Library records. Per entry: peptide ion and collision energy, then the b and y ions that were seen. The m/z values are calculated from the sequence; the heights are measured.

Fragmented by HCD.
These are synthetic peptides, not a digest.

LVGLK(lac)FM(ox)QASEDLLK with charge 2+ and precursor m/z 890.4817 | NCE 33
m/z 270.181 intensiteit 100.0 b3
m/z 147.113 intensiteit 74.8 y1
m/z 1197.582 intensiteit 71.5 y10
m/z 213.160 intensiteit 63.8 b2
m/z 775.420 intensiteit 54.0 y7
m/z 1050.514 intensiteit 53.5 y9
m/z 1397.698 intensiteit 48.5 y11
m/z 260.197 intensiteit 33.3 y2
m/z 903.478 intensiteit 33.2 y8
m/z 704.383 intensiteit 30.4 y6
m/z 373.281 intensiteit 24.7 y3
m/z 1076.581 intensiteit 19.7 b9
m/z 617.350 intensiteit 17.4 y5
m/z 1567.804 intensiteit 17.4 y13
m/z 599.295 intensiteit 13.3 y10++

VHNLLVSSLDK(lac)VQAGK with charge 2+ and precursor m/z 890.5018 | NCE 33
m/z 237.135 intensiteit 100.0 b2
m/z 351.178 intensiteit 68.5 b3
m/z 1104.589 intensiteit 55.0 y10
m/z 1203.658 intensiteit 43.7 y11
m/z 464.262 intensiteit 37.3 b4
m/z 577.346 intensiteit 34.7 b5
m/z 1316.742 intensiteit 33.9 y12
m/z 1543.869 intensiteit 33.5 y14
m/z 403.230 intensiteit 26.7 y4
m/z 502.298 intensiteit 20.8 y5
m/z 1017.557 intensiteit 18.3 y9
m/z 676.414 intensiteit 18.1 b6
m/z 275.171 intensiteit 16.7 y3
m/z 702.414 intensiteit 14.7 y6
m/z 753.420 intensiteit 14.6 b13++
m/z 817.441 intensiteit 14.0 y7
m/z 817.449 intensiteit 14.0 b15++
m/z 204.134 intensiteit 14.0 y2
m/z 147.113 intensiteit 12.1 y1
m/z 840.968 intensiteit 10.3 y15++
m/z 930.525 intensiteit 10.3 y8
m/z 1078.589 intensiteit 10.0 b10
m/z 1429.826 intensiteit 8.8 y13

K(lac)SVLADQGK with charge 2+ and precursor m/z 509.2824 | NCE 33
m/z 631.341 intensiteit 100.0 y6
m/z 730.409 intensiteit 97.5 y7
m/z 817.441 intensiteit 90.8 y8
m/z 518.257 intensiteit 78.7 y5
m/z 387.224 intensiteit 54.6 b3
m/z 288.155 intensiteit 46.0 b2
m/z 332.193 intensiteit 44.8 y3
m/z 447.220 intensiteit 37.2 y4
m/z 147.113 intensiteit 28.8 y1
m/z 204.134 intensiteit 22.4 y2
m/z 500.308 intensiteit 4.4 b4
m/z 316.174 intensiteit 3.2 y6++
m/z 686.372 intensiteit 2.7 b6
m/z 571.345 intensiteit 2.1 b5
m/z 814.430 intensiteit 1.5 b7
m/z 224.114 intensiteit 0.7 y4++

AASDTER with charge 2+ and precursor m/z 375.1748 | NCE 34
m/z 175.119 intensiteit 100.0 y1
m/z 230.114 intensiteit 22.2 b3
m/z 304.162 intensiteit 1.9 y2
m/z 143.081 intensiteit 0.8 b2

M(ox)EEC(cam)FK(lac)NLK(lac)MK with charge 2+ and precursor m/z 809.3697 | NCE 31
m/z 277.085 intensiteit 100.0 b2
m/z 705.396 intensiteit 99.0 y5
m/z 147.113 intensiteit 95.8 y1
m/z 406.128 intensiteit 81.8 b3
m/z 478.269 intensiteit 76.8 y3
m/z 1052.581 intensiteit 60.8 y7
m/z 905.512 intensiteit 51.1 y6
m/z 278.153 intensiteit 42.1 y2
m/z 591.353 intensiteit 21.0 y4
m/z 526.794 intensiteit 5.3 y7++
m/z 1470.697 intensiteit 3.0 y10